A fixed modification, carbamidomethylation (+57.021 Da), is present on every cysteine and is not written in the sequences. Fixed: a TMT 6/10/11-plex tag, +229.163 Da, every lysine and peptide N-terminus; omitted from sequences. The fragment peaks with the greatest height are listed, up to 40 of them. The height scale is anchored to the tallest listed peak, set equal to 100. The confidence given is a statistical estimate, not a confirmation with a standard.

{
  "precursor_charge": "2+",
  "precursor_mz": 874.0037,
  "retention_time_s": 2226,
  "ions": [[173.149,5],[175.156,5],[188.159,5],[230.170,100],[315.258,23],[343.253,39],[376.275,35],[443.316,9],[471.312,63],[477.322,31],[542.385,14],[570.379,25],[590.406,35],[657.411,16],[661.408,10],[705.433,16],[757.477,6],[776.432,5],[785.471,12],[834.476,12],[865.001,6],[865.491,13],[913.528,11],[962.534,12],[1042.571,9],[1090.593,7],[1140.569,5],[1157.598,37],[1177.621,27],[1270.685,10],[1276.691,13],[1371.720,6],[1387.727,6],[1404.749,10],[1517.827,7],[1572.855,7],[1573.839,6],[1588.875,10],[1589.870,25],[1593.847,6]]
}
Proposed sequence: LQVSQQEDITK
Chance of being right: 99%
Modifications: only the fixed ones
Monoisotopic mass: 1745.9929 Da
Precursor error: -0.0 ppm
Explained intensity: 87%
Cleavages seen: 10 of 10
Source protein: Inositol monophosphatase 1 (IMPA1, P29218)
Protein positions: 146-156
Residues whose order the peaks leave open: none
Matched peaks:
  230.170 cleaved tag
  315.258 a1
  343.253 b1
  376.275 y1
  443.316 a2
  471.312 b2
  477.322 y2
  542.385 a3
  570.379 b3
  590.406 y3
  657.411 b4
  705.433 y4
  757.477 a5
  785.471 b5
  834.476 y5
  865.001 p-H2O 2+
  865.491 p-NH3 2+
  913.528 b6
  962.534 y6
  1042.571 b7
  1090.593 y7
  1140.569 b8-NH3
  1157.598 b8
  1177.621 y8
  1270.685 b9
  1276.691 y9
  1371.720 b10
  1387.727 y10-NH3
  1404.749 y10

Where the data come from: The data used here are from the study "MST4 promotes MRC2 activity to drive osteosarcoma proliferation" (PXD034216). Sample: Homo sapiens. Experimental condition: strain: SaOS-2; material: osteosarcoma cells; tmt mix: MST4 overexpression and empty vector control, three replicates each. Enzymatic digestion was performed using trypsin. Note that the data were acquired on Orbitrap Fusion with HCD fragmentation.